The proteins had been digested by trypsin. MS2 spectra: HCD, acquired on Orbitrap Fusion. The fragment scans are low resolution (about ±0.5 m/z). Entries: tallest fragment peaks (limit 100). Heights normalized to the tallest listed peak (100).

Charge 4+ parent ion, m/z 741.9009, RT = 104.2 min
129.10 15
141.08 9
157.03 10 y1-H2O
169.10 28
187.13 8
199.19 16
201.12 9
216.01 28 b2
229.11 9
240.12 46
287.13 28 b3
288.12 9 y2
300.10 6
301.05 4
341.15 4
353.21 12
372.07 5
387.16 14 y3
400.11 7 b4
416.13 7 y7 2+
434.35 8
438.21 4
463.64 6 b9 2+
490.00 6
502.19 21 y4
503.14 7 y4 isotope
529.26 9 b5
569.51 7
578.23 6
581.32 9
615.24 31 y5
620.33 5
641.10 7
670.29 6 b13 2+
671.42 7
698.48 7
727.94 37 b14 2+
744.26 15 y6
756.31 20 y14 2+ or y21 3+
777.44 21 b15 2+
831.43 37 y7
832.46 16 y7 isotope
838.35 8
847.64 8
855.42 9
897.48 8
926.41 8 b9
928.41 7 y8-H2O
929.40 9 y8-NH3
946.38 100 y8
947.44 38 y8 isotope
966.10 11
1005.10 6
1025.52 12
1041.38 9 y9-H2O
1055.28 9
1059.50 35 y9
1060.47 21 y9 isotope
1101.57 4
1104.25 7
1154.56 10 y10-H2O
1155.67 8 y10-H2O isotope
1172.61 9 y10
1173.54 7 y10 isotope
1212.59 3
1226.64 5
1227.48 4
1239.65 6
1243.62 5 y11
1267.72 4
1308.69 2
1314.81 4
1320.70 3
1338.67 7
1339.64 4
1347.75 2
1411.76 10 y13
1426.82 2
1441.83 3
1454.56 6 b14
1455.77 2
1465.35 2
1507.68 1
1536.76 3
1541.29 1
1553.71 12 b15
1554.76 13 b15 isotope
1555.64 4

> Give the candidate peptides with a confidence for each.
{"SQAIEGLVKANDIDVPAALIDSEIDVLR": "99%"}

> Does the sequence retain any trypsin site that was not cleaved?
1: after K9.

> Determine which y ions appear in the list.
y2, y3, y4, y5, y6, y7, y8, y9, y10, y11 and y13.

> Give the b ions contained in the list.
b2, b3, b4, b5, b9, b13, b14 and b15.

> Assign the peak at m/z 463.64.
m/z 463.64 is assigned as b9 2+, that is, the first 9 residues (SQAIEGLVK), charge 2+.